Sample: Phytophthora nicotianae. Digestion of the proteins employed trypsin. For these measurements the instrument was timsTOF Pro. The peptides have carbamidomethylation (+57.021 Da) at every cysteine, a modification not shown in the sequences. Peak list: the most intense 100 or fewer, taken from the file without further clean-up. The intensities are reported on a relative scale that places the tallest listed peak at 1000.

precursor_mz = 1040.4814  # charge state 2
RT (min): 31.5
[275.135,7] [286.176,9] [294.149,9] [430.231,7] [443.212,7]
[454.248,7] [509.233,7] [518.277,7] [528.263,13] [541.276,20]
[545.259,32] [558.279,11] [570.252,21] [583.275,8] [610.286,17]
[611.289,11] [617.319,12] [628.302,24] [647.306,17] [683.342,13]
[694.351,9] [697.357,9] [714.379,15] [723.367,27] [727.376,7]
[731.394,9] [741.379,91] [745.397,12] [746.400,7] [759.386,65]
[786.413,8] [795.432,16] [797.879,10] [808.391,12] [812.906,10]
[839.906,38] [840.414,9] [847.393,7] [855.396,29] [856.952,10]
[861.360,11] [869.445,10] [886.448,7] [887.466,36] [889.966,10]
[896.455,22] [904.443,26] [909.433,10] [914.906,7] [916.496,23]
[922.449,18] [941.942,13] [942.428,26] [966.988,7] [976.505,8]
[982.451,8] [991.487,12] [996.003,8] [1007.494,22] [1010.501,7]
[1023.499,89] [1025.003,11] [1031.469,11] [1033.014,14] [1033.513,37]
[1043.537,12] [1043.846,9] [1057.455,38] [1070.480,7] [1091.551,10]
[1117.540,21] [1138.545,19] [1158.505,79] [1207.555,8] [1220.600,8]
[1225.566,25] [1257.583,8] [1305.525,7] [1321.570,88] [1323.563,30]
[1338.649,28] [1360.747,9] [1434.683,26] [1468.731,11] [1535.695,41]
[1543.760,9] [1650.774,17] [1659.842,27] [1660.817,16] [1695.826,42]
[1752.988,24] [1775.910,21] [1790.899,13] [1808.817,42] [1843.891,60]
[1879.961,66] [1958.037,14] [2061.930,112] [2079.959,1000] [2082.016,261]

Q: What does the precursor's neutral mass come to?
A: 2078.948 Da, obtained as 2 × (m/z − 1.00728).

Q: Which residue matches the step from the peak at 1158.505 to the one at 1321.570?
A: A gap of 163.065 fits tyrosine (Y), residue mass 163.063.

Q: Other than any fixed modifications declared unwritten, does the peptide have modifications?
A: Yes. Modification(s): deamidation on N13 and oxidation on M18.

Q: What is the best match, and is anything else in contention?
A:
- SIASDATLYTDSN(+0.98)GLEFM(+15.99)K, probability 98%

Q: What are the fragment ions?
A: 294.149 is y2, 570.252 is y4, 683.342 is y5, 855.396 is y7, 942.428 is y8, 1057.455 is y9, 1158.505 is y10, 1321.570 is y11, 1535.695 is y13, 1808.817 is y16, 545.259 is b6, 759.386 is b8, 922.449 is b9, 1023.499 is b10, 1138.545 is b11, 1225.566 is b12, 628.302 is b7-H2O, 741.379 is b8-H2O, 904.443 is b9-H2O, 1207.555 is b12-H2O, 1323.563 is b13-NH3, 731.394 is a8, 1031.469 is precursor-H2O++, 2079.959 is precursor, 286.176 is int. ATL

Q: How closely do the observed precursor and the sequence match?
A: Using the theoretical m/z of 1040.4750, one obtains an error of +6.2 ppm.